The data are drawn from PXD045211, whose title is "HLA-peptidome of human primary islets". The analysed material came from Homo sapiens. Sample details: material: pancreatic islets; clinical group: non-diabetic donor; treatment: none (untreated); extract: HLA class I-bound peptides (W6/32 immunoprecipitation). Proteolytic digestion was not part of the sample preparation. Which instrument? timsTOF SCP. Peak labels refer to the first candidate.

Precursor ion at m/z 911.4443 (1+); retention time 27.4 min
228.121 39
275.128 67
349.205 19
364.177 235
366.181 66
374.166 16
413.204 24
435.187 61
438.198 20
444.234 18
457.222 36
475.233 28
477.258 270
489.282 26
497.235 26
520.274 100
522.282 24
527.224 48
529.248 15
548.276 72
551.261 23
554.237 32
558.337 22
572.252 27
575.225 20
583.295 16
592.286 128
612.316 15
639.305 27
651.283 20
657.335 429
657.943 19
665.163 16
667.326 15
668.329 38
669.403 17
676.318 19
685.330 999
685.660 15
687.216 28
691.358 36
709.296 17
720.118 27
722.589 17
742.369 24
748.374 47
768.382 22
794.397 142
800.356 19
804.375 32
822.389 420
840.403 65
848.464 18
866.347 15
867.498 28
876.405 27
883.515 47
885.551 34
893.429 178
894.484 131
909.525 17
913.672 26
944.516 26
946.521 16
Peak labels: 685.330 b6, 657.335 a6, 822.389 b7, 477.258 y4, 364.177 y3, 893.429 precursor-H2O, 794.397 a7, 592.286 y5, 520.274 a5, 548.276 b5, 275.128 internal-HH, 366.181 internal-DLH, 435.187 b4, 748.374 y7, 691.358 y6, 804.375 b7-H2O, 667.326 b6-H2O
Top hit: YGVDLHHA 99%
Mods: none
Molecular formula: C41H58N12O12
Calculated mass: 910.4297 Da
Intensity explained: 72%
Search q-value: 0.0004